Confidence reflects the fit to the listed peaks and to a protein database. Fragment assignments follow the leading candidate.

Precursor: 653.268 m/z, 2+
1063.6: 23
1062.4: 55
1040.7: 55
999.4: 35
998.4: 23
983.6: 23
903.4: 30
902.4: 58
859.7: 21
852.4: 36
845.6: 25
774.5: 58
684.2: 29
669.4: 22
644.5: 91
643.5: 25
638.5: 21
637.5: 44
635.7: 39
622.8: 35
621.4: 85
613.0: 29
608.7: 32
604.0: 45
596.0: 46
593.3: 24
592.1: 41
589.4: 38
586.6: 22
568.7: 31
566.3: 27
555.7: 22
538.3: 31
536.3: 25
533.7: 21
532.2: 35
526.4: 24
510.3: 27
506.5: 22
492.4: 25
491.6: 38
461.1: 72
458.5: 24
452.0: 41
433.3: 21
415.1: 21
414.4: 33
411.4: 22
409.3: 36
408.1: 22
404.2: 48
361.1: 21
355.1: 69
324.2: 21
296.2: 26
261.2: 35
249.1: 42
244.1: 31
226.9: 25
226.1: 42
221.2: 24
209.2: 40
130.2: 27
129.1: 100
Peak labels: 261.2 = y2 +NK; 408.1 = y3 +M(ox); 902.4 = y7; 452.0 = y7^2; 1062.4 = y8 +C(cam); 596.0 = y9^2 +K; 244.1 = b2 +DK; 404.2 = b3 +C(cam); 129.1 = y1-H2O; 226.1 = b2-H2O; 644.5 = prec-H2O^2; 903.4 = y7 iso1; 1063.6 = y8 iso1
Peptide: DKC(cam)SMFEM(ox)NK, 95%
Modifications: carbamidomethylation on C3 and oxidation on M8 | Chemical formula: C52H84N14O19S3 | Theoretical neutral mass: 1304.5199 Da | Matched intensity: 27% | Backbone bonds with an ion: 5 of 9 | Species: Methylorubrum extorquens | Measured neutral mass: 1304.521 Da | Order not fixed by the main ion series: S4-E7, N9-K10

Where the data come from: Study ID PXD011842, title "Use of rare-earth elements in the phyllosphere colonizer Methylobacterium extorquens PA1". The sample originates from Methylorubrum extorquens PA1. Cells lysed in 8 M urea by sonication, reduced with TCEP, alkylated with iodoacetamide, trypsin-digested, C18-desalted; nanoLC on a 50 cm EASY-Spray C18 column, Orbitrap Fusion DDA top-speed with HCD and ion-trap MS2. Sample conditions: strain: PA1; material: bacterial cells. Digestion was done with trypsin. Fragmentation: HCD; instrument: Orbitrap Fusion. Fragment tolerance: 0.5 m/z.